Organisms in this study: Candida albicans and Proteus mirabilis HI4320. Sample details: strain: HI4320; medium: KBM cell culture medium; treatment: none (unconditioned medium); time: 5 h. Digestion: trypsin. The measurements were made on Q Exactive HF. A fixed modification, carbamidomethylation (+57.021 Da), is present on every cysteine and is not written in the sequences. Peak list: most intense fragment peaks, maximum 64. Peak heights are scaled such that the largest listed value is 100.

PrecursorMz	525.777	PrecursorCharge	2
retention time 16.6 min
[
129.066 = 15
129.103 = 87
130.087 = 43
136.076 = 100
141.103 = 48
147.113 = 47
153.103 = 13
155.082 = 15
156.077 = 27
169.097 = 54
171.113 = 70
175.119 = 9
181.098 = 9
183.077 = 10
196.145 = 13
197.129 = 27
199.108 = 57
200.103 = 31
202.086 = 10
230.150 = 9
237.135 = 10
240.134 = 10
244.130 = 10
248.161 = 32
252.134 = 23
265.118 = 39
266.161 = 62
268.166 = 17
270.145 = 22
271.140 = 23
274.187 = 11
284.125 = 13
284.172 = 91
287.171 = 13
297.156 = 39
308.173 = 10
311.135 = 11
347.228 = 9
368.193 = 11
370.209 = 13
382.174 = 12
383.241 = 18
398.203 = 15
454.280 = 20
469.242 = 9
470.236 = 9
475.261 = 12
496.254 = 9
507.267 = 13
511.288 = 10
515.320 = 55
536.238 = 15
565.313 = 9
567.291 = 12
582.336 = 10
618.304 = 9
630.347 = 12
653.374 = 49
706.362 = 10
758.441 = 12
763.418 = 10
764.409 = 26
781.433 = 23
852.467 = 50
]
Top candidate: YEKDPAVTK
Probability correct: 99%
Theoretical neutral mass: 1049.5393 Da
Matched intensity: 31%
Backbone bonds with an ion: 6 of 8
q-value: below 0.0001
Marked peaks:
[
129.066 = 15 = unassigned
129.103 = 87 = y1-H2O
130.087 = 43 = y1-NH3
136.076 = 100 = Y immonium
141.103 = 48 = unassigned
147.113 = 47 = y1
153.103 = 13 = unassigned
155.082 = 15 = unassigned
156.077 = 27 = unassigned
169.097 = 54 = unassigned
171.113 = 70 = unassigned
175.119 = 9 = unassigned
181.098 = 9 = unassigned
183.077 = 10 = unassigned
196.145 = 13 = unassigned
197.129 = 27 = unassigned
199.108 = 57 = unassigned
200.103 = 31 = unassigned
202.086 = 10 = unassigned
230.150 = 9 = y2-H2O
237.135 = 10 = unassigned
240.134 = 10 = unassigned
244.130 = 10 = unassigned
248.161 = 32 = y2
252.134 = 23 = unassigned
265.118 = 39 = a2
266.161 = 62 = unassigned
268.166 = 17 = internal PAV
270.145 = 22 = unassigned
271.140 = 23 = unassigned
274.187 = 11 = unassigned
284.125 = 13 = internal DPA
284.172 = 91 = unassigned
287.171 = 13 = unassigned
297.156 = 39 = unassigned
308.173 = 10 = unassigned
311.135 = 11 = unassigned
347.228 = 9 = y3
368.193 = 11 = unassigned
370.209 = 13 = unassigned
382.174 = 12 = unassigned
383.241 = 18 = unassigned
398.203 = 15 = unassigned
454.280 = 20 = unassigned
469.242 = 9 = unassigned
470.236 = 9 = unassigned
475.261 = 12 = unassigned
496.254 = 9 = unassigned
507.267 = 13 = unassigned
511.288 = 10 = unassigned
515.320 = 55 = y5
536.238 = 15 = b4
565.313 = 9 = unassigned
567.291 = 12 = unassigned
582.336 = 10 = unassigned
618.304 = 9 = unassigned
630.347 = 12 = y6
653.374 = 49 = unassigned
706.362 = 10 = unassigned
758.441 = 12 = y7
763.418 = 10 = unassigned
764.409 = 26 = unassigned
781.433 = 23 = unassigned
852.467 = 50 = unassigned
]